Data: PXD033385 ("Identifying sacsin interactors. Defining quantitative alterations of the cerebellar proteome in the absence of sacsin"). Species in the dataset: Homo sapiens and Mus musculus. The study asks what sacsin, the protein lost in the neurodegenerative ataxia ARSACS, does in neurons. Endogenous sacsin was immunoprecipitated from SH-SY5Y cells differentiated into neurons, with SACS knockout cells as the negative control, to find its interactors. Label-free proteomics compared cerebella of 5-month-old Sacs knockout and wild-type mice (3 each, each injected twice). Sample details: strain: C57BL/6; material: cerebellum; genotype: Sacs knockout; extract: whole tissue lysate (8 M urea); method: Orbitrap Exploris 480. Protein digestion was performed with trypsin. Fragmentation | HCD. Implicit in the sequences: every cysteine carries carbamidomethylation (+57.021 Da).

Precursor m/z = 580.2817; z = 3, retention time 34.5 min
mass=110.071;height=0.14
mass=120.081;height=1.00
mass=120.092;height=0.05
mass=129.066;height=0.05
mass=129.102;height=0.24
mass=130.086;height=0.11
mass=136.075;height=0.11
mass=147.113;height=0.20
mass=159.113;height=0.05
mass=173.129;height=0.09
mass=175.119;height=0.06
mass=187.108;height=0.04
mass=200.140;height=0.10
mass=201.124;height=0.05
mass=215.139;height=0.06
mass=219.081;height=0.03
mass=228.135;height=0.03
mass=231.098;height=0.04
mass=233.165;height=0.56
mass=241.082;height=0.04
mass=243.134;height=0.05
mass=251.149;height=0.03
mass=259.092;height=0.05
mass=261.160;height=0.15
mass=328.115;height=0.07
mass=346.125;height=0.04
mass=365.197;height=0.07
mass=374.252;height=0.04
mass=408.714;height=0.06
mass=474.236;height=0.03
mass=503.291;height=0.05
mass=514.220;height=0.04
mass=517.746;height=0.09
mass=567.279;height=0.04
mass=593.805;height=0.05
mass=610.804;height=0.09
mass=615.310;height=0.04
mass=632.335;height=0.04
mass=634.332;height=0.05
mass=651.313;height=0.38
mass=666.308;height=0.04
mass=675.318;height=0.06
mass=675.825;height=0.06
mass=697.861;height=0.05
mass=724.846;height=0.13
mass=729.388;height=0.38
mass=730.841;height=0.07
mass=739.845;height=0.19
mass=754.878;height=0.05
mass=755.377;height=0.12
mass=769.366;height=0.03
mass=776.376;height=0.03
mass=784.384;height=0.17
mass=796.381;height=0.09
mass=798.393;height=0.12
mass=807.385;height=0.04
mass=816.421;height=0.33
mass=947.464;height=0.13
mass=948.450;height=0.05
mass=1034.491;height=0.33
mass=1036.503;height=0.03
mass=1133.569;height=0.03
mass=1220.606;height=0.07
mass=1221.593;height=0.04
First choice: FLEESVSMSPEERAK
Conf.: very strong
Mass error: -0.6 ppm; Explained intensity: 73%; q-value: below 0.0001; Measured neutral mass: 1737.823 Da; Residues the ladder does not order: R13-A14
What each peak is:
120.08: imm(F)
129.10: y1-18
130.09: y1-17
147.11: y1
159.11: SV-28 internal
187.11: SV internal
200.14: y2-18
201.12: y2-17
215.14: LE-28 internal
219.08: SM internal
231.10: EE-28 internal
233.17: a2
241.08: EE-18 internal
243.13: LE internal
259.09: EE internal
261.16: b2
328.12: EES-18 internal
346.13: EES internal
365.20: y6^2+
374.25: y3
408.71: y7^2+
474.24: y8^2+
503.29: y4
517.75: y9^2+
567.28: y10^2+
610.80: y11^2+
615.31: y5-17
632.34: y5
666.31: y12-18^2+
675.32: y12^2+
675.83: y12^2+ 13C
729.39: y6
730.84: y13-18^2+
739.85: y13^2+
796.38: y14^2+
816.42: y7
947.46: y8
1034.49: y9
1133.57: y10
1220.61: y11